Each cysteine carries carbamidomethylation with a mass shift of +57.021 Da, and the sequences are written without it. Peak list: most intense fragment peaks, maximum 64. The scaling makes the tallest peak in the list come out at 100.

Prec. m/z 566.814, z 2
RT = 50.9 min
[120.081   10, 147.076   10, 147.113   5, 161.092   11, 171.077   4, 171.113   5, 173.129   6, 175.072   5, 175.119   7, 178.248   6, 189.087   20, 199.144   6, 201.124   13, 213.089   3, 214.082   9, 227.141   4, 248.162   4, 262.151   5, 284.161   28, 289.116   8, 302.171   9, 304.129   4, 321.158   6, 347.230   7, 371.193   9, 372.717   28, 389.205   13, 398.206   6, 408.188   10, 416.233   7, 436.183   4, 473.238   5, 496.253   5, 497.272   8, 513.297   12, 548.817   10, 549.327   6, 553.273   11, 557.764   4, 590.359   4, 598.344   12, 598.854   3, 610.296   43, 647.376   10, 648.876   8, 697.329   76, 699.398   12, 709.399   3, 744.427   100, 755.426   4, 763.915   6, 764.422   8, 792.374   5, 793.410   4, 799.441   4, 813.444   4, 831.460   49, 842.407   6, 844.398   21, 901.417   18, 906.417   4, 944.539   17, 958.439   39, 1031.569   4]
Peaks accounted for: 147.113: y1 +K; 248.162: y2 +T; 347.230: y3 +V; 590.359: y6 +SGV; 647.376: y7 +G; 744.427: y8 +P; 372.717: y8++; 831.460: y9 +S; 416.233: y9++; 944.539: y10 +L; 1031.569: y11 +S; 189.087: b2 +TS; 302.171: b3 +L; 389.205: b4 +S; 813.444: y9-H2O; 171.077: b2-H2O; 284.161: b3-H2O; 371.193: b4-H2O; 161.092: a2; 173.129: int SL-CO; 199.144: int VV; 201.124: int SL; 398.206: int PGSGV; 497.272: int PGSGVV
Sequences that fit:
1. TSLSPGSGVVTK, 99%
Modifications: none
Monoisotopic mass: 1131.6136 Da
Intensity explained: 47%
Cleavages seen: 9 of 11
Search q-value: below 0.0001
From protein: Cytoplasmic aconitate hydratase (aco-1, Q23500)
Location: 468-479
Organism: Caenorhabditis elegans
Precursor neutral mass: 1131.613 Da

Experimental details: organism=Caenorhabditis elegans. Recorded for this sample: material: whole body; genotype: wild type; treatment: Escherichia coli OP50 (control); time: 12 h post L4 (young adult); medium: peptone-free medium plates. The protease used was trypsin. Note that the data were acquired on Orbitrap Fusion Lumos with HCD fragmentation.